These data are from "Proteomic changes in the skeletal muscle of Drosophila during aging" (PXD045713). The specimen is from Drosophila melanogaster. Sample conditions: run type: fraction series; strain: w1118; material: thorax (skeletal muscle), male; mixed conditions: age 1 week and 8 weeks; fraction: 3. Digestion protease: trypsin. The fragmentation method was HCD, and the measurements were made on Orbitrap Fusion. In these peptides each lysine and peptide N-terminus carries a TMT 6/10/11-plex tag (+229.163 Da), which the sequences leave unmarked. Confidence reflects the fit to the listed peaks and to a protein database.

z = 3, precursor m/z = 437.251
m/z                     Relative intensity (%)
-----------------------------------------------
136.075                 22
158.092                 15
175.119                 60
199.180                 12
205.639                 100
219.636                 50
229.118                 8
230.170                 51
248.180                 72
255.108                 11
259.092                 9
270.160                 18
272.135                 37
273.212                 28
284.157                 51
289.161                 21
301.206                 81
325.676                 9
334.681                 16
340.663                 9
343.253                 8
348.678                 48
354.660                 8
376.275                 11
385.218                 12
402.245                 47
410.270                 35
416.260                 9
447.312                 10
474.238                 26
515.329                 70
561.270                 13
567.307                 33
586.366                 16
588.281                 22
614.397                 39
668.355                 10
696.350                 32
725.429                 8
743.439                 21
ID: AHEEVLINR
ID confidence: 0.99
Molecular formula: C54[13C]4H97N16[15N]O17
Calculated mass: 1308.7353 Da
Matched intensity: 66%
Cleavages seen: 8 of 8
Protein match: LD45758p (MICAL-like, Q9VU34)
Organism: Drosophila melanogaster
Precursor neutral mass: 1308.731 Da
Annotation:
ion	m/z
y1	175.119
y2	289.161
y3	402.245
y4	515.329
y5	614.397
y6	743.439
b1	301.206
b2^2+	219.636
b3	567.307
b3^2+	284.157
b4	696.350
b4^2+	348.678
y1-NH3	158.092
y2-NH3	272.135
y3-NH3	385.218
y6-H2O	725.429
a1	273.212
a2	410.270
a4	668.355
int(EV)	229.118
int(EE)	259.092
whole tag	230.170